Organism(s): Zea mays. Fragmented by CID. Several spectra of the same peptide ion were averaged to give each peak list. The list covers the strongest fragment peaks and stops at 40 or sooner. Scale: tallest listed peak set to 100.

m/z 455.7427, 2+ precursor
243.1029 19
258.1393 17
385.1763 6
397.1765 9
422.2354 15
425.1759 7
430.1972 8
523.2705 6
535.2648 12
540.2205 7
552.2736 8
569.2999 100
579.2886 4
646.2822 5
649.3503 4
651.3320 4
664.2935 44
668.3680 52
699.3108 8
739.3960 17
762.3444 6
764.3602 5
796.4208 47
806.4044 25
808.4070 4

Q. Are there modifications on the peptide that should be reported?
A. None to report.

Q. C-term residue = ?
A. K (lysine).

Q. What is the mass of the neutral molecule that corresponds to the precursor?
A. Evaluating 2 × (m/z − 1.00728) gives 909.471 Da.

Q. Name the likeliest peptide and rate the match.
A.
1. NGAVFFQK (99%)

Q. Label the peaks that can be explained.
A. b3 at 243.1029, y2-NH3 at 258.1393, y3 at 422.2354, y4-NH3 at 552.2736, y4 at 569.2999, y5-NH3 at 651.3320, y5 at 668.3680, y6 at 739.3960, b7 at 764.3602, y7 at 796.4208

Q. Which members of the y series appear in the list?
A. y3, y4, y5, y6 and y7.

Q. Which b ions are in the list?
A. b3 and b7.